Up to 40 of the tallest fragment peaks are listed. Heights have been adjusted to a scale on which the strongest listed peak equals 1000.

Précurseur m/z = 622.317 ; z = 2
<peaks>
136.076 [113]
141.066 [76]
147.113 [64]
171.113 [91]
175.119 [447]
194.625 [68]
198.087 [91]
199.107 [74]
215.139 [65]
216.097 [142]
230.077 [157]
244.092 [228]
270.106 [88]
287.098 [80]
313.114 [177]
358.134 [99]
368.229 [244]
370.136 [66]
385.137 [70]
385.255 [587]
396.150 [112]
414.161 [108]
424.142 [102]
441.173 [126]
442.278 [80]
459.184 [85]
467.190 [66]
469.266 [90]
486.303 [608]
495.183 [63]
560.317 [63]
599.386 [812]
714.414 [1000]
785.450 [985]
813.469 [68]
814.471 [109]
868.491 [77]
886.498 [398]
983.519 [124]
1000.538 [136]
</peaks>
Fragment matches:
175.119 y1+
385.255 y3+
486.303 y4+
599.386 y5+
714.414 y6+
785.450 y7+
886.498 y8+
1000.538 y9+
244.092 b3+
358.134 b4+
459.184 b5+
368.229 y3-NH3+
868.491 y8-H2O+
983.519 y9-NH3+
441.173 b5-H2O+
216.097 a3+
171.113 int(TP-CO)
199.107 int(TP)
215.139 int(IT)
230.077 int(DN)
287.098 int(GDN)
Sequences that fit:
* AGDNTADITPLR - almost certain, 99%
Elemental formula: C51H86N16O20
Calculated mass: 1242.6204 Da
Bond coverage: 8 of 11
Species: Cupriavidus metallidurans

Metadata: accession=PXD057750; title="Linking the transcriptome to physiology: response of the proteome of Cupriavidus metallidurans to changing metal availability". This one is from Cupriavidus metallidurans CH34. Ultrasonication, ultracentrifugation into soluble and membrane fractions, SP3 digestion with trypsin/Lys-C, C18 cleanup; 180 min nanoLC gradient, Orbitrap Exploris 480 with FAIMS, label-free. Sample details: medium: Tris-buffered mineral salt medium with sodium gluconate. The enzyme used for digestion was trypsin. Instrument used: Orbitrap Exploris 480. Fragmentation used: HCD.